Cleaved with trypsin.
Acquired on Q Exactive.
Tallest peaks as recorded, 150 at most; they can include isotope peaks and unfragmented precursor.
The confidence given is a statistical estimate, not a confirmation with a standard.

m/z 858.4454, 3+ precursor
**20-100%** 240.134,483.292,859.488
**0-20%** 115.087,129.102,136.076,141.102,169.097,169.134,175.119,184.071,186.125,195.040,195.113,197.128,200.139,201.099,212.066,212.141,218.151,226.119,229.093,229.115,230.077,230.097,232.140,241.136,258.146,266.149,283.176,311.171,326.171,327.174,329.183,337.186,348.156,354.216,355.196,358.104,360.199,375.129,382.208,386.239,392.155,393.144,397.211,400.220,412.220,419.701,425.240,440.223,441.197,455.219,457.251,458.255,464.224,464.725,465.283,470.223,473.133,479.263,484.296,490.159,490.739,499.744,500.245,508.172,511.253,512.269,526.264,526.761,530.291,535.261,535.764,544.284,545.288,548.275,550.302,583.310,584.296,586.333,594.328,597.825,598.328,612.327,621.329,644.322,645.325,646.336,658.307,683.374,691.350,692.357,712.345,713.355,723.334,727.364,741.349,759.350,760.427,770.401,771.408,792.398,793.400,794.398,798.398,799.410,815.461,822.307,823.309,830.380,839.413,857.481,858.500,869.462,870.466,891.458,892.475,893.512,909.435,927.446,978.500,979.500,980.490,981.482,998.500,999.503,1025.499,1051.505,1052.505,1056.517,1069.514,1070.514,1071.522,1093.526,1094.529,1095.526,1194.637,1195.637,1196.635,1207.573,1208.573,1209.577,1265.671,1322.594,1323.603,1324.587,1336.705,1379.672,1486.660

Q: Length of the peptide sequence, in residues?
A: 27 residues long.

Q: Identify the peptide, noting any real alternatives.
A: EAAKEETPAAAPAAAPVEVSAEPPAAK, probability 0.99

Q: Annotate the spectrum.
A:
* 129.102 = y1-H2O
* 200.139 = y2-H2O
* 218.151 = y2
* 240.134 = int PAA
* 241.136 = int PAA iso1
* 258.146 = int VSA
* 266.149 = int PPA
* 311.171 = int PAAA
* 326.171 = int PVE
* 327.174 = int PVE iso1
* 329.183 = int AKE
* 337.186 = int PPAA
* 382.208 = b4-H2O
* 386.239 = y4
* 397.211 = int APVE
* 400.220 = b4
* 419.701 = b8-H2O^2
* 425.240 = int PVEV
* 455.219 = b9-H2O^2
* 464.224 = b9^2
* 464.725 = b9^2 iso1
* 479.263 = int PAAAPA
* 483.292 = y5
* 484.296 = y5 iso1
* 490.739 = b10-H2O^2
* 499.744 = b10^2
* 500.245 = b10^2 iso1
* 511.253 = b5-H2O
* 512.269 = int PVEVS
* 526.264 = b11-H2O^2
* 526.761 = b11-H2O^2 iso1
* 535.261 = b11^2
* 535.764 = b11^2 iso1
* 583.310 = int PVEVSA
* 594.328 = y6-H2O
* 597.825 = y12^2
* 598.328 = y12^2 iso1
* 612.327 = y6
* 658.307 = b6
* 683.374 = y7
* 741.349 = b7-H2O
* 759.350 = b7
* 770.401 = y8
* 771.408 = y8 iso1
* 869.462 = y9
* 870.466 = y9 iso1
* 909.435 = b9-H2O
* 927.446 = b9
* 980.490 = y10-H2O
* 998.500 = y10
* 999.503 = y10 iso1
* 1051.505 = b11-H2O
* 1052.505 = b11-H2O iso1
* 1069.514 = b11
* 1070.514 = b11 iso1
* 1071.522 = b11 iso2
* 1194.637 = y12
* 1195.637 = y12 iso1
* 1196.635 = y12 iso2
* 1265.671 = y13
* 1336.705 = y14
* 1379.672 = b15

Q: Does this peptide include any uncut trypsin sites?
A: Uncut after K4; total 1.

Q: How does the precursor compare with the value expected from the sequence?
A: The error is +4.8 ppm relative to the theoretical m/z of 858.4413.